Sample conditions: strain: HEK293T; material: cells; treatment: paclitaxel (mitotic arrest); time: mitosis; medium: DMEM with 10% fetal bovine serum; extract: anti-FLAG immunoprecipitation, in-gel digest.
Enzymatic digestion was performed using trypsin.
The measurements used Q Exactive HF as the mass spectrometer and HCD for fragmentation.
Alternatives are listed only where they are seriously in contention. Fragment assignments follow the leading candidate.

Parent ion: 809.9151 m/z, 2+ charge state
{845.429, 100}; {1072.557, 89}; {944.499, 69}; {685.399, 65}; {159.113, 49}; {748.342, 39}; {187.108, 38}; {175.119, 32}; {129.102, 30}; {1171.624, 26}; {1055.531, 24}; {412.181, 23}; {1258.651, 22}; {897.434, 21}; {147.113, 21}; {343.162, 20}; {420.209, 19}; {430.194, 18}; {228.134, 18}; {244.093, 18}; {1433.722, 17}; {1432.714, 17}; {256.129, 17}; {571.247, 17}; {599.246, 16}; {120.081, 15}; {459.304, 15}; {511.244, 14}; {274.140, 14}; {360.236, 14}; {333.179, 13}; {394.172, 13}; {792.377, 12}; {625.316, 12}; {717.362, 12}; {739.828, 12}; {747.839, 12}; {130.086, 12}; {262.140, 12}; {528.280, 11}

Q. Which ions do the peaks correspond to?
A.
mz,ion
845.43,y7
1072.56,y9
944.50,y8
685.40,y6
159.11,a2
187.11,b2
175.12,y1
1171.62,y10
1055.53,y9-NH3
1258.65,y11
343.16,b4-H2O
430.19,b5-H2O
228.13,internal VQ
1433.72,y13 isotope
1432.71,y13
256.13,b3-H2O
459.30,y4
274.14,b3
360.24,y3

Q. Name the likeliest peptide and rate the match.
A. SVSSSVQVC[Carbamidomethyl]PEVGKR
Posterior probability: 99%

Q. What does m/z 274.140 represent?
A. The ion observed at m/z 274.140 is b3. It represents the first 3 residues (SVS), charge 1+.